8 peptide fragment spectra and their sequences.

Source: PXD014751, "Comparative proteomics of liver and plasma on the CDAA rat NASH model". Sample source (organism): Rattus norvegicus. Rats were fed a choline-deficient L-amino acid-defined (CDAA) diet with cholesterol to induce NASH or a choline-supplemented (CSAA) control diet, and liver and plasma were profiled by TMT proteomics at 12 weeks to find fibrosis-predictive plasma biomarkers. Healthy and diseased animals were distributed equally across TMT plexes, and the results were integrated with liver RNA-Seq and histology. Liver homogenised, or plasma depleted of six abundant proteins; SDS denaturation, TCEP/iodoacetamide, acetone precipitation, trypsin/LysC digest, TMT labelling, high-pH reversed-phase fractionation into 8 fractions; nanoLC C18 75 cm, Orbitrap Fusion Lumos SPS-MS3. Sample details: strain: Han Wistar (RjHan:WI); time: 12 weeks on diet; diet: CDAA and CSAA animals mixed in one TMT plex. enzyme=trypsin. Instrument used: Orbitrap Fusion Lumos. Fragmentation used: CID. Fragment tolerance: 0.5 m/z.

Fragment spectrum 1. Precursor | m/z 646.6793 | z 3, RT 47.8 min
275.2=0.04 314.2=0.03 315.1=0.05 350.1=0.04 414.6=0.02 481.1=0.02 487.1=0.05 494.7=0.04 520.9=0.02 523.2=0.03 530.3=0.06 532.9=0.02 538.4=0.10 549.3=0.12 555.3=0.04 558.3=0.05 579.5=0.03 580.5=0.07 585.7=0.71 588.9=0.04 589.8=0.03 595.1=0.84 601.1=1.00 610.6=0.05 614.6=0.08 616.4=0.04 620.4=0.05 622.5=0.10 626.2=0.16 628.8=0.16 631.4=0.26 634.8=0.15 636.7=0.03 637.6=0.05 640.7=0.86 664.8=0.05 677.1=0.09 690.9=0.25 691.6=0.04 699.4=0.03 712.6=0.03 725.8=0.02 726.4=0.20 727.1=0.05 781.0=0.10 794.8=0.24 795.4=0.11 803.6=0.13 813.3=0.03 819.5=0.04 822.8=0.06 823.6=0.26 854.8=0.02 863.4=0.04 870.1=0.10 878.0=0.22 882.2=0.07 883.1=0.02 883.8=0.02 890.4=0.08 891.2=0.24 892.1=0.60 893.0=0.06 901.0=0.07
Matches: {"(tmt)-ALK(tmt)GC(cam)SPAHAHGHH": 0.99}
Error: -2.4 ppm; Source protein: ATP synthase subunit ATP5MPL, mitochondrial (Atp5mpl, D3Z9R8); Location: 47-60; Residues whose order the peaks leave open: L2-S6, P7-A8
Fragment matches:
m/z 350.1: y(3)
m/z 487.1: y(4)
m/z 558.3: y(5)
m/z 863.4: y(8)
m/z 819.5: y(13)++
m/z 538.4: b(6)++
m/z 622.5: b(8)++
m/z 690.9: b(9)++
m/z 726.4: b(10)++
m/z 794.8: b(11)++
m/z 823.6: b(12)++
m/z 892.1: b(13)++
m/z 595.1: b(13)+++
m/z 640.7: precursor-H2O+++

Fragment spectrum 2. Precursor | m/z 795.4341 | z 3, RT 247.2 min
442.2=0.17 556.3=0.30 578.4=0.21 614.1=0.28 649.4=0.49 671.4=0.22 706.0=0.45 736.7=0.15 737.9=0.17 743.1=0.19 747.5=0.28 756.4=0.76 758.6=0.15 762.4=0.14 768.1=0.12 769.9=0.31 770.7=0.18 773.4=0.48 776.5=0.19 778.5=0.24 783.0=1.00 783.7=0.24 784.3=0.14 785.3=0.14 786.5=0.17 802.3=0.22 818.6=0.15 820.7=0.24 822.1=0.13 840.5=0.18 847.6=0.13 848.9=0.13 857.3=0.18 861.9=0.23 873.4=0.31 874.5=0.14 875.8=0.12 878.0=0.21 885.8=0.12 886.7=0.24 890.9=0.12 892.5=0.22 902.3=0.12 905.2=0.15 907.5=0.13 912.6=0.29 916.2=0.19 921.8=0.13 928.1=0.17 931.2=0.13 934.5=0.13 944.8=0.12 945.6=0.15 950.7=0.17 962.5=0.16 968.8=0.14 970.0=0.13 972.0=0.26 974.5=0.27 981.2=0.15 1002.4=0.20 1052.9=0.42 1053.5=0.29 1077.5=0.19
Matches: {"(tmt)-VGMGLGLQVAAALTAMDNPLGR": 0.90}
Error: -4.8 ppm; Source protein: Thymidine phosphorylase (Tymp, Q5FVR2); Location: 251-272; Residues whose order the peaks leave open: V1-M3, G4-A11, P19-R22
Fragment matches:
m/z 442.2: y(4)
m/z 556.3: y(5)
m/z 671.4: y(6)
m/z 802.3: y(7)
m/z 873.4: y(8)
m/z 974.5: y(9)
m/z 934.5: y(19)++
m/z 614.1: b(11)++
m/z 649.4: b(12)++
m/z 706.0: b(13)++
m/z 756.4: b(14)++
m/z 972.0: b(18)++
m/z 783.0: b(15)-H2O++
m/z 874.5: y(8) isotope

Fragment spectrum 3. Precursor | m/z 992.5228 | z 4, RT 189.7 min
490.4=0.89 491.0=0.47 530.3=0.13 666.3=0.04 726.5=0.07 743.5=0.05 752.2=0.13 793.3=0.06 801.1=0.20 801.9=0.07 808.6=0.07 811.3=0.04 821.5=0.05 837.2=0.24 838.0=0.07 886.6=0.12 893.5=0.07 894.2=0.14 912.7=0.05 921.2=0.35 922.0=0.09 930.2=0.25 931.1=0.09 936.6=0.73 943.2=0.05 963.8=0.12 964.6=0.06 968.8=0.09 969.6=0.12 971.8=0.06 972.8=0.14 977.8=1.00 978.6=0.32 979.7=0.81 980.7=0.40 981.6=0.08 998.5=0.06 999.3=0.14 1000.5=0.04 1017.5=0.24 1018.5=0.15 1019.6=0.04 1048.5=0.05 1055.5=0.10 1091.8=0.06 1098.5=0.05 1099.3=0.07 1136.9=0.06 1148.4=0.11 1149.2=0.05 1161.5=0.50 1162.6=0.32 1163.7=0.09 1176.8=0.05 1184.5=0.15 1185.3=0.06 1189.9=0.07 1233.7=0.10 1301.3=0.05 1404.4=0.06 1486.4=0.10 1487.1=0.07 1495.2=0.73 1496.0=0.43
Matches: {"(ac)-MNLSTANHHIPLNDGNSIPIIGLGTYSDPRPVPGK(tmt)": 0.90}
Error: -0.1 ppm; Source protein: Aldo-keto reductase family 1 member D1 (Akr1d1, P31210); Location: 1-35; Residues whose order the peaks leave open: M1-H9, P11-N13, G15-N16, P19-I20, G24-D28, P29-R30, P31-V32, P33-K35
Fragment matches:
m/z 530.3: y(3)
m/z 726.5: y(5)
m/z 979.7: y(7)
m/z 490.4: y(7)++
m/z 752.2: y(12)++
m/z 808.6: y(13)++
m/z 837.2: y(14)++
m/z 998.5: y(17)++
m/z 1055.5: y(18)++
m/z 1098.5: y(19)++
m/z 1184.5: y(21)++
m/z 936.6: y(25)+++
m/z 1048.5: b(9)
m/z 1161.5: b(10)
m/z 743.5: b(13)++
m/z 801.1: b(14)++
m/z 886.6: b(16)++
m/z 930.2: b(17)++
m/z 1091.8: b(20)++
m/z 1148.4: b(21)++
m/z 1176.8: b(22)++
m/z 1495.2: b(28)++
m/z 921.2: b(17)-H2O++
m/z 977.8: b(18)-H2O++
m/z 980.7: y(7) isotope
m/z 1162.6: b(10) isotope

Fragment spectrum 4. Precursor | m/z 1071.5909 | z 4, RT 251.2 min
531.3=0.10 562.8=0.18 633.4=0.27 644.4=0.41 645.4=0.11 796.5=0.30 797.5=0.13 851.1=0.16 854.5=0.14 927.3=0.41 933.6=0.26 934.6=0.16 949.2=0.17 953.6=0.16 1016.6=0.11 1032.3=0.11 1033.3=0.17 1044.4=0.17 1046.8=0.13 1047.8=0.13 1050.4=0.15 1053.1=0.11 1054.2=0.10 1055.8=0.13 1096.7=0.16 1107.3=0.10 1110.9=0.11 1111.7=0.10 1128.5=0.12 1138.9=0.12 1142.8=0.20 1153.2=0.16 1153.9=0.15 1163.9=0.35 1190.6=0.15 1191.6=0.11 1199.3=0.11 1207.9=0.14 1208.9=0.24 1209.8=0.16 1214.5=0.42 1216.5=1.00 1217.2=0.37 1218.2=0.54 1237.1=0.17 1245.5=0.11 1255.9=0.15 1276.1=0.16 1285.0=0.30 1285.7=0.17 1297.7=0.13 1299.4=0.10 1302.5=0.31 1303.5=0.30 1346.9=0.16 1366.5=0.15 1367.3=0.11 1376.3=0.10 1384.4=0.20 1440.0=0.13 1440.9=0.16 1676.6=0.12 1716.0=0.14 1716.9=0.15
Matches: {"(tmt)-EATIPIVNGLSDLYHPIQILADYLTLQEHYGSLK(tmt)": 0.99}
Error: +1.2 ppm; Source protein: Ornithine transcarbamylase, mitochondrial (Otc, P00481); Location: 154-187; Residues whose order the peaks leave open: E1-T3, P5-I6, N8-L13, P16-I17, Q18-D22, Y23-L26, Q27-E28, G31-K34
Fragment matches:
m/z 633.4: y(4)
m/z 796.5: y(5)
m/z 933.6: y(6)
m/z 1190.6: y(8)
m/z 1216.5: y(19)++
m/z 1285.0: y(20)++
m/z 1366.5: y(21)++
m/z 531.3: b(3)
m/z 644.4: b(4)
m/z 854.5: b(6)
m/z 953.6: b(7)
m/z 1716.0: b(14)
m/z 927.3: b(15)++
m/z 1032.3: b(17)++
m/z 1302.5: b(22)++
m/z 1110.9: y(27)+++ or y(17)++
m/z 645.4: b(4) isotope
m/z 797.5: y(5) isotope
m/z 934.6: y(6) isotope
m/z 1191.6: y(8) isotope
m/z 1716.9: b(14) isotope

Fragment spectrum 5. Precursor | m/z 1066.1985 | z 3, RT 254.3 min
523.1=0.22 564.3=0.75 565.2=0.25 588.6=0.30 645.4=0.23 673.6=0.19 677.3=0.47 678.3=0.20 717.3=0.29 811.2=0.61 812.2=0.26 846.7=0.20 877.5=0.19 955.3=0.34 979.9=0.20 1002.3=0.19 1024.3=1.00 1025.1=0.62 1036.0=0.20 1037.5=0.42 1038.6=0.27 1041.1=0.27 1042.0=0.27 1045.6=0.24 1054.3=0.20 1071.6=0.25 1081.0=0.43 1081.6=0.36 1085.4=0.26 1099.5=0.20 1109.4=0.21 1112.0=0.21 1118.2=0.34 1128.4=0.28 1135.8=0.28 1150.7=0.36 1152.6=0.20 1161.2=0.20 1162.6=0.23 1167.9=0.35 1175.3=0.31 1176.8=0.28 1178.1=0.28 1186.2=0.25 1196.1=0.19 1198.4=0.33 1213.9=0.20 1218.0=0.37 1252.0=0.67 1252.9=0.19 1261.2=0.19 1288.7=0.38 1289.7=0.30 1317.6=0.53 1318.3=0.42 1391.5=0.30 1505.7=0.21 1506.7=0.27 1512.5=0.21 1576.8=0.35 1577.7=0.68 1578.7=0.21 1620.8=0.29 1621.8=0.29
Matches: {"(tmt)-GAPFDPTFILGC(cam)APC(cam)NVIC(cam)SIIFQNR": 0.90}
Error: -4.2 ppm; Source protein: Cytochrome P450 2C11 (Cyp2c11, P08683); Location: 161-186; Residues whose order the peaks leave open: G1-D5, P6-L10, G11-C12, P14-V17, S20-I21, F23-R26
Fragment matches:
m/z 564.3: y(4)
m/z 677.3: y(5)
m/z 877.5: y(7)
m/z 1037.5: y(8)
m/z 1150.7: y(9)
m/z 1620.8: y(13)
m/z 811.2: y(13)++
m/z 846.7: y(14)++
m/z 955.3: y(16)++
m/z 717.3: b(5)
m/z 1288.7: b(10)
m/z 1576.8: b(13)
m/z 1024.3: b(17)++
m/z 1081.0: b(18)++
m/z 1317.6: b(22)++
m/z 1506.7: y(12)-NH3
m/z 1071.6: b(18)-H2O++
m/z 1505.7: b(12) or y(12)-H2O
m/z 565.2: y(4) isotope
m/z 678.3: y(5) isotope
m/z 1038.6: y(8) isotope
m/z 1289.7: b(10) isotope
m/z 1621.8: y(13) isotope

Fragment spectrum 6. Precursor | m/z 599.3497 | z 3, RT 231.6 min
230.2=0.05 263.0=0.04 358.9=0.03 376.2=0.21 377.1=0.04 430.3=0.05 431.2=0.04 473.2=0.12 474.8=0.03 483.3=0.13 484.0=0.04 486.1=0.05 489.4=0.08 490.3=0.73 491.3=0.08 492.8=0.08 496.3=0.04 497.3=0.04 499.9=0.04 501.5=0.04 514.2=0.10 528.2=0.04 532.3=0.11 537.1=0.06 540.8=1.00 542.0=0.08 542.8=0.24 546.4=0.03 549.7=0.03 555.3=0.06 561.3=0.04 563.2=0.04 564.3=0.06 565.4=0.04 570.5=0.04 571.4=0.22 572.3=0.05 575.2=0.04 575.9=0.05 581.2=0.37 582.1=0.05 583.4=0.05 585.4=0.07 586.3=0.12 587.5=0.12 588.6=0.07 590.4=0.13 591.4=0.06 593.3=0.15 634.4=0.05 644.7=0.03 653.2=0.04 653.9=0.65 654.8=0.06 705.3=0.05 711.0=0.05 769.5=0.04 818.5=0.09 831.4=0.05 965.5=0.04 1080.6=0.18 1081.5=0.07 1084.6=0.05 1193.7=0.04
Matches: {"(tmt)-TFLNLM(ox)DLLNK(tmt)": 0.99}
Error: -2.6 ppm; Residues whose order the peaks leave open: T1-N4
Fragment matches:
m/z 376.2: y(1)
m/z 490.3: y(2)
m/z 831.4: y(5)
m/z 546.4: y(7)++
m/z 705.3: b(4)
m/z 818.5: b(5)
m/z 965.5: b(6)
m/z 483.3: b(6)++
m/z 1080.6: b(7)
m/z 540.8: b(7)++
m/z 1193.7: b(8)
m/z 653.9: b(9)++
m/z 711.0: b(10)++
m/z 473.2: y(2)-NH3
m/z 585.4: y(3)-H2O
m/z 586.3: y(3)-NH3
m/z 593.3: precursor-H2O+++
m/z 377.1: y(1) isotope
m/z 491.3: y(2) isotope
m/z 1081.5: b(7) isotope

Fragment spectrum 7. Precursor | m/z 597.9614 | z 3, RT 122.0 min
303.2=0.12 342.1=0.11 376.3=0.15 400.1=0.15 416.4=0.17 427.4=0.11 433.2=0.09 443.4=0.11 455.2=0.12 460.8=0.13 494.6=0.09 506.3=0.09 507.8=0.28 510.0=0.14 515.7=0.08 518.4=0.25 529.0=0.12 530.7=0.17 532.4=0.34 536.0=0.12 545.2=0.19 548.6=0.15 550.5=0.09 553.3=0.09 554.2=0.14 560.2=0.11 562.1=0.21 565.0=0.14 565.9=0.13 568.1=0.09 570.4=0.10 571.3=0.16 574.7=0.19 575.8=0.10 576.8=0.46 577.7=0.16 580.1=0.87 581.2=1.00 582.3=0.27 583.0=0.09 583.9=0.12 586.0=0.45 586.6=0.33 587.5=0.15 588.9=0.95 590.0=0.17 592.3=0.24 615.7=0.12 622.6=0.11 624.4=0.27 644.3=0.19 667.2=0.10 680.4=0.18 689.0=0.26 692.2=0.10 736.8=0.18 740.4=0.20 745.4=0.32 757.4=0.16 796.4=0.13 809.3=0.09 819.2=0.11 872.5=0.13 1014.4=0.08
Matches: {"(tmt)-IGDELDNNM(ox)ELQR": 0.90}
Error: -2.7 ppm; Residues whose order the peaks leave open: I1-G2, D3-E4
Fragment matches:
m/z 303.2: y(2)
m/z 416.4: y(3)
m/z 545.2: y(4)
m/z 692.2: y(5)
m/z 460.8: y(7)++
m/z 518.4: y(8)++
m/z 574.7: y(9)++
m/z 400.1: b(2)
m/z 644.3: b(4)
m/z 757.4: b(5)
m/z 872.5: b(6)
m/z 624.4: b(9)++
m/z 689.0: b(10)++
m/z 745.4: b(11)++
m/z 809.3: b(12)++

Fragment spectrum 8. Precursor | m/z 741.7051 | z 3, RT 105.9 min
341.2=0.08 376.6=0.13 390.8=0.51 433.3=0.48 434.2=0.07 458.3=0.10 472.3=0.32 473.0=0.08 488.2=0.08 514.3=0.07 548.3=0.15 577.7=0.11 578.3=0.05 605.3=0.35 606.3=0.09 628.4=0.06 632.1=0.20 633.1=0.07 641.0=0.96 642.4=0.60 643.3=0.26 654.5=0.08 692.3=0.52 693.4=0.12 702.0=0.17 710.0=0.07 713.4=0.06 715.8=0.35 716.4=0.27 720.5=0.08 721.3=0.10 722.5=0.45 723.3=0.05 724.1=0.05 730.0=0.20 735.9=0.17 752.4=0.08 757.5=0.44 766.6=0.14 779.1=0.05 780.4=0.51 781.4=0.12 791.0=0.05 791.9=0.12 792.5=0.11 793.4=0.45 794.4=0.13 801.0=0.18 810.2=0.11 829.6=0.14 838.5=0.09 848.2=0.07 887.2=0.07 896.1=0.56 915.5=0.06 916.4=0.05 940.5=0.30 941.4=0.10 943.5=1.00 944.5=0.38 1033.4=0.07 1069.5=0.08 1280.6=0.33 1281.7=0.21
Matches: {"(tmt)-VGQEHYPNEFTSGDGK(tmt)": 0.99}
Error: -3.4 ppm; Source protein: Beta-ureidopropionase (Upb1, Q03248); Location: 289-304; Residues whose order the peaks leave open: V1-Q3, P7-N8, G15-K16
Fragment matches:
m/z 433.3: y(2)
m/z 548.3: y(3)
m/z 605.3: y(4)
m/z 692.3: y(5)
m/z 793.4: y(6)
m/z 940.5: y(7)
m/z 1069.5: y(8)
m/z 1280.6: y(10)
m/z 641.0: y(10)++
m/z 722.5: y(11)++
m/z 791.0: y(12)++
m/z 514.3: b(3)
m/z 780.4: b(5)
m/z 390.8: b(5)++
m/z 943.5: b(6)
m/z 472.3: b(6)++
m/z 577.7: b(8)++
m/z 642.4: b(9)++
m/z 715.8: b(10)++
m/z 766.6: b(11)++
m/z 810.2: b(12)++
m/z 838.5: b(13)++
m/z 896.1: b(14)++
m/z 713.4: y(11)-H2O++
m/z 757.5: b(11)-H2O++
m/z 801.0: b(12)-H2O++
m/z 752.4: a(5)
m/z 735.9: precursor-H2O+++
m/z 434.2: y(2) isotope
m/z 606.3: y(4) isotope
m/z 693.4: y(5) isotope
m/z 781.4: b(5) isotope
m/z 794.4: y(6) isotope
m/z 941.4: y(7) isotope
m/z 944.5: b(6) isotope
m/z 1281.7: y(10) isotope